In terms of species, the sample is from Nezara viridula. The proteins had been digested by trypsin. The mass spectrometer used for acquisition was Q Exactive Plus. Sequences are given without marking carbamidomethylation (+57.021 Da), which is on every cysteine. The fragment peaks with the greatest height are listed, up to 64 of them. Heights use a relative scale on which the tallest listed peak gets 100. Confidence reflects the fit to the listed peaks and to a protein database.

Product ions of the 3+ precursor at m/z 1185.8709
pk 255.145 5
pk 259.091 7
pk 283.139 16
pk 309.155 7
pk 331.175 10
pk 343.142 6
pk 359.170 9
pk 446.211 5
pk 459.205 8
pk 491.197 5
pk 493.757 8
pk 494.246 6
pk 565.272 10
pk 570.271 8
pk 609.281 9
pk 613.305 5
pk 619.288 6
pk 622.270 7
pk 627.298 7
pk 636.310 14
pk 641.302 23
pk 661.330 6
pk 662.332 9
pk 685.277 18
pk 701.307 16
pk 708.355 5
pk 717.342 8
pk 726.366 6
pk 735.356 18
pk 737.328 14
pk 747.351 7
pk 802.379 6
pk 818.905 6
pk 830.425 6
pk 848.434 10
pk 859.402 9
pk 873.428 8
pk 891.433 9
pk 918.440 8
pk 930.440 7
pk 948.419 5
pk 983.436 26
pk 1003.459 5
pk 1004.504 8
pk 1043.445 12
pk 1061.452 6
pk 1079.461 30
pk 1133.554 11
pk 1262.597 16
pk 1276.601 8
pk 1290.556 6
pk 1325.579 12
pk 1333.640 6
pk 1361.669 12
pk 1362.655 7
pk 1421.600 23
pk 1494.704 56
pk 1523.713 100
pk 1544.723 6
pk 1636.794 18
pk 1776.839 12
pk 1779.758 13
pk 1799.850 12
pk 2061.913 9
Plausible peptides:
  LYQSGGMPGGMPGGMPGGFPGGAPPNAGGAAGPTIEEVD, probability 0.90
Mods: none; Calculated mass: 3554.5905 Da; Error: +0.1 ppm; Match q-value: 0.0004; Protein match: Heat shock 70 kDa protein cognate 4 (NEZAVI_LOCUS9088, A0A9P0HCW1); Location: 612-650; Precursor neutral mass: 3554.591 Da; Order not fixed by the main ion series: L1-M7, P8-G10, P12-G14, P16-F19, P20-A23, P24-A30, P33-I35, E36-D39
Explained peaks:
m/z 283.139: internal PNA
m/z 309.155: internal PPN
m/z 343.142: internal GGMP
m/z 359.170: internal PGGF
m/z 491.197: y4
m/z 570.271: internal PTIEE
m/z 737.328: b7
m/z 802.379: y7
m/z 859.402: y8
m/z 930.440: y9
m/z 948.419: b10
m/z 1061.452: b11-H2O
m/z 1079.461: b11
m/z 1290.556: b14
m/z 1421.600: b15
m/z 1494.704: y16
m/z 1776.839: y20
m/z 1779.758: b19